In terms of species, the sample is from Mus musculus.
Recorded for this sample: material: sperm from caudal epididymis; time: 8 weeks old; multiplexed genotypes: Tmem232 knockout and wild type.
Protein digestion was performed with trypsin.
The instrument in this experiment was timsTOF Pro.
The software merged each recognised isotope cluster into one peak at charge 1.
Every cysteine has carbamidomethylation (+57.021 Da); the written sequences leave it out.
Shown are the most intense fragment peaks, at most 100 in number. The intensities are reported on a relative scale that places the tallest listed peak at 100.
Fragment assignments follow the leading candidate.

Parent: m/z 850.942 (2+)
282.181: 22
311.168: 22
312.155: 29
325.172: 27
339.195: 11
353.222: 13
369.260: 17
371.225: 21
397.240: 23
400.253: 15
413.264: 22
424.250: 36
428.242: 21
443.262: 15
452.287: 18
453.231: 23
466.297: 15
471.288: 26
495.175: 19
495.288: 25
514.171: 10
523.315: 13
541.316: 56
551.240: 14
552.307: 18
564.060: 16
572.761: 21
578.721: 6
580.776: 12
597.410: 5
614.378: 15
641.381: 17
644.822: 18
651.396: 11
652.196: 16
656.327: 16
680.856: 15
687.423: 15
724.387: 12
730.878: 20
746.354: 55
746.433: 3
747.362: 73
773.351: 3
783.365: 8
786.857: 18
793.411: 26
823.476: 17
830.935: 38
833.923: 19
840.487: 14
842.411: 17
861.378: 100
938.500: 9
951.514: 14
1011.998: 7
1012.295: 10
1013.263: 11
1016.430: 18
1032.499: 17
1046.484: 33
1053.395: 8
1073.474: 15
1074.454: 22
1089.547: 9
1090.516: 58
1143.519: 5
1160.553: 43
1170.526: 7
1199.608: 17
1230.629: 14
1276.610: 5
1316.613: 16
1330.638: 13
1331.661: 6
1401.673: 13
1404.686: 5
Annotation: y6 = 746.35, y7 = 861.38, y10++ = 580.78, y12 = 1330.64, y13 = 1401.67, b4 = 371.23, b5 = 428.24, b9 = 840.49, y10-NH3 = 1143.52, b3-H2O = 282.18, b6-H2O = 523.32, a5 = 400.25, parent-NH3++ = 842.41, int(DPV) = 312.16
Suggested sequence: VTVAGLAGK[+43.0058]DPVQCSR 0.40